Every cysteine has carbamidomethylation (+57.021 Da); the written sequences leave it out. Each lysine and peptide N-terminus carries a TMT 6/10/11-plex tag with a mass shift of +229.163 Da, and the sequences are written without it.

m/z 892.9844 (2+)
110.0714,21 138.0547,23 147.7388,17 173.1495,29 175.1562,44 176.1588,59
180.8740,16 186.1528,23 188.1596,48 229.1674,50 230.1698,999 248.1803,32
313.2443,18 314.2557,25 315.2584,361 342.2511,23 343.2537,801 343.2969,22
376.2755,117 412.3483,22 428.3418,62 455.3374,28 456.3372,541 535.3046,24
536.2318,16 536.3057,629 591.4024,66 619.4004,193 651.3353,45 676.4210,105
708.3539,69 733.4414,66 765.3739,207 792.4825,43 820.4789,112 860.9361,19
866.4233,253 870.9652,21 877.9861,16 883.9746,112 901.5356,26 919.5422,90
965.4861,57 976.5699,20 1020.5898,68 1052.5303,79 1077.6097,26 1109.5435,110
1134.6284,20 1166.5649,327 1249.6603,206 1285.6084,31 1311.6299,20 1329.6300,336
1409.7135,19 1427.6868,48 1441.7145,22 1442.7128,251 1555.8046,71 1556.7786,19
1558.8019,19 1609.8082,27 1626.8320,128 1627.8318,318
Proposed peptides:
  IIYGGSVTGGN[+0.9840]CK	0.99
Formula: C72[13C]8H131N17[15N]2O24S
Calculated mass: 1783.9544 Da
Precursor error: -0.1 ppm
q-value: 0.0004
Observed mass: 1783.954 Da
Order not fixed by the main ion series: none
Assigned peaks:
110.0714,21(unknown) 138.0547,23(unknown) 147.7388,17(unknown) 173.1495,29(unknown) 175.1562,44(unknown) 176.1588,59(unknown)
180.8740,16(unknown) 186.1528,23(unknown) 188.1596,48(unknown) 229.1674,50(unknown) 230.1698,999(intact tag) 248.1803,32(unknown)
313.2443,18(unknown) 314.2557,25(unknown) 315.2584,361(a1) 342.2511,23(unknown) 343.2537,801(b1) 343.2969,22(unknown)
376.2755,117(y1) 412.3483,22(unknown) 428.3418,62(a2) 455.3374,28(unknown) 456.3372,541(b2) 535.3046,24(unknown)
536.2318,16(unknown) 536.3057,629(y2) 591.4024,66(a3) 619.4004,193(b3) 651.3353,45(y3) 676.4210,105(b4)
708.3539,69(y4) 733.4414,66(b5) 765.3739,207(y5) 792.4825,43(a6) 820.4789,112(b6) 860.9361,19(unknown)
866.4233,253(y6) 870.9652,21(unknown) 877.9861,16(unknown) 883.9746,112(p-18(2+)) 901.5356,26(b7-18) 919.5422,90(b7)
965.4861,57(y7) 976.5699,20(unknown) 1020.5898,68(b8) 1052.5303,79(y8) 1077.6097,26(b9) 1109.5435,110(y9)
1134.6284,20(b10) 1166.5649,327(y10) 1249.6603,206(b11) 1285.6084,31(unknown) 1311.6299,20(unknown) 1329.6300,336(y11)
1409.7135,19(unknown) 1427.6868,48(unknown) 1441.7145,22(unknown) 1442.7128,251(y12) 1555.8046,71(unknown) 1556.7786,19(unknown)
1558.8019,19(unknown) 1609.8082,27(unknown) 1626.8320,128(unknown) 1627.8318,318(unknown)

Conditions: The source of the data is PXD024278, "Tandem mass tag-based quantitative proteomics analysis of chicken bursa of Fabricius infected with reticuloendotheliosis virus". The sample derives from Gallus gallus. Recorded for this sample: strain: specific-pathogen-free chicken; material: bursa of Fabricius; fraction: 5. Enzyme used for proteolysis: trypsin. Fragmentation by HCD; spectra measured on Q Exactive Plus.